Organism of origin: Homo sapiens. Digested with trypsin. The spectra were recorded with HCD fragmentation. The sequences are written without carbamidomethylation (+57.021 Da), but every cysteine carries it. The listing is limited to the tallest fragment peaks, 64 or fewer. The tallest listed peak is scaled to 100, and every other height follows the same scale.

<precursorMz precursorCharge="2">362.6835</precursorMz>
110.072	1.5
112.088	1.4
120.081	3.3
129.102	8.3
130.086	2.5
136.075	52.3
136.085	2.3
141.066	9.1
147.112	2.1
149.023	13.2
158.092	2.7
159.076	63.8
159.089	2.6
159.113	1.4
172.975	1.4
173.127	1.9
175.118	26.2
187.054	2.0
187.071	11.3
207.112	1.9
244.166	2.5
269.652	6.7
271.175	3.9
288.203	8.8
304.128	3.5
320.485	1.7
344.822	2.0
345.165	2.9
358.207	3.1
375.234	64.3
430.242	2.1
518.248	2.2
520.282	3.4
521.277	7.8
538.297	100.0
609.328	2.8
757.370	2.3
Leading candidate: DAYSLR, 99%
Intensity explained: 81%; Cleavages seen: 5 of 5; Source protein: DnaJ homolog subfamily C member 10 (DNAJC10, Q8IXB1); Location: 656-661; Neutral mass: 723.352 Da; Order not shown by the fragments: none
Peaks accounted for:
110.072	1.5 [unknown]
112.088	1.4 [imm(R-NH3)]
120.081	3.3 [unknown]
129.102	8.3 [unknown]
130.086	2.5 [unknown]
136.075	52.3 [imm(Y)]
136.085	2.3 [unknown]
141.066	9.1 [unknown]
147.112	2.1 [unknown]
149.023	13.2 [unknown]
158.092	2.7 [y1-NH3]
159.076	63.8 [a2]
159.089	2.6 [unknown]
159.113	1.4 [unknown]
172.975	1.4 [unknown]
173.127	1.9 [unknown]
175.118	26.2 [y1]
187.054	2.0 [unknown]
187.071	11.3 [b2]
207.112	1.9 [unknown]
244.166	2.5 [unknown]
269.652	6.7 [y4++]
271.175	3.9 [y2-NH3]
288.203	8.8 [y2]
304.128	3.5 [unknown]
320.485	1.7 [unknown]
344.822	2.0 [unknown]
345.165	2.9 [unknown]
358.207	3.1 [y3-NH3]
375.234	64.3 [y3]
430.242	2.1 [unknown]
518.248	2.2 [unknown]
520.282	3.4 [y4-H2O]
521.277	7.8 [unknown]
538.297	100.0 [y4]
609.328	2.8 [y5]
757.370	2.3 [unknown]